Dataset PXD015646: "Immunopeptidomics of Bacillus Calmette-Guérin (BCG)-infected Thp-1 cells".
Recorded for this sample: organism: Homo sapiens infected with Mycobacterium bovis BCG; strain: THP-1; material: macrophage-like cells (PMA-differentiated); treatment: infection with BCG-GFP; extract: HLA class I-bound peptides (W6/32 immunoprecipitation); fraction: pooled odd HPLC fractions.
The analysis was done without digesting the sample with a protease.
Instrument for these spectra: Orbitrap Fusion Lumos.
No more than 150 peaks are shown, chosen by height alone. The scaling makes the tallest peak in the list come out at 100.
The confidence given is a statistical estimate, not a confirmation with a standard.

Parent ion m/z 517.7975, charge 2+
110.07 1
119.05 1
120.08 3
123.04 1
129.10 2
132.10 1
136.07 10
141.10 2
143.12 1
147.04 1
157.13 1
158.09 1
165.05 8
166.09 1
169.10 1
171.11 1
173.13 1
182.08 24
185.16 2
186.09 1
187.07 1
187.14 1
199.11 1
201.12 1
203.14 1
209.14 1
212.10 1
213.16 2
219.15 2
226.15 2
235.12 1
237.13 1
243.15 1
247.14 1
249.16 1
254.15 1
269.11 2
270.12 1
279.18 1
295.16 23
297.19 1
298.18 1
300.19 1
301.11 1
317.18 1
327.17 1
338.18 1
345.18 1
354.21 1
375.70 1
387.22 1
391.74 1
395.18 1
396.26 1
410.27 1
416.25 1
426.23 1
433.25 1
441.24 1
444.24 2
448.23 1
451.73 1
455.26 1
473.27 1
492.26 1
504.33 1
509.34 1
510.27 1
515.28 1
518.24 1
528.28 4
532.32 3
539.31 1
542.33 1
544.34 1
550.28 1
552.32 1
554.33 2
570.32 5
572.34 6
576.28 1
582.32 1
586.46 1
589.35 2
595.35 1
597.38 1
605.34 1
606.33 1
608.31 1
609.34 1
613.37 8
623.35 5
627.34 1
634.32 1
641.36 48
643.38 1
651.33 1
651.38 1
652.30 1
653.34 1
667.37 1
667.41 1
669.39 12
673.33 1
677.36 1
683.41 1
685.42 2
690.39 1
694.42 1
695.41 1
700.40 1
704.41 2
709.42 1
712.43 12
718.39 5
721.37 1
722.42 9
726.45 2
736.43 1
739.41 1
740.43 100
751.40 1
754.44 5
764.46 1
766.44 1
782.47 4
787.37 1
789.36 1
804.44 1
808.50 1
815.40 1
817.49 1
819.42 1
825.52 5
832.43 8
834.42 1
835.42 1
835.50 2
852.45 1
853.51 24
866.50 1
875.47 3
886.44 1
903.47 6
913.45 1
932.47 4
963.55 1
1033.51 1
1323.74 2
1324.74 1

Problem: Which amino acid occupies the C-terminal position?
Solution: It is tyrosine (Y).

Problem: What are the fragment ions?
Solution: 182.08 [y1], 295.16 [y2], 866.50 [y8], 963.55 [y9], 169.10 [b2], 297.19 [b3], 354.21 [b4], 441.24 [b5], 528.28 [b6], 641.36 [b7], 740.43 [b8], 853.51 [b9], 473.27 [y9-H2O++], 279.18 [b3-H2O], 510.27 [b6-H2O], 623.35 [b7-H2O], 722.42 [b8-H2O], 835.50 [b9-H2O], 141.10 [a2], 613.37 [a7], 712.43 [a8], 825.52 [a9], 173.13 [internal SL-CO], 185.16 [internal LV-CO], 201.12 [internal SL], 213.16 [internal LV], 226.15 [internal PK], 300.19 [internal SLV], 345.18 [internal GSSL], 387.22 [internal SSLV], 570.32 [internal PKGSSL], 136.07 [Imm-Y]

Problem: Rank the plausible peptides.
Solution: APKGSSLVLY
Conf.: 99%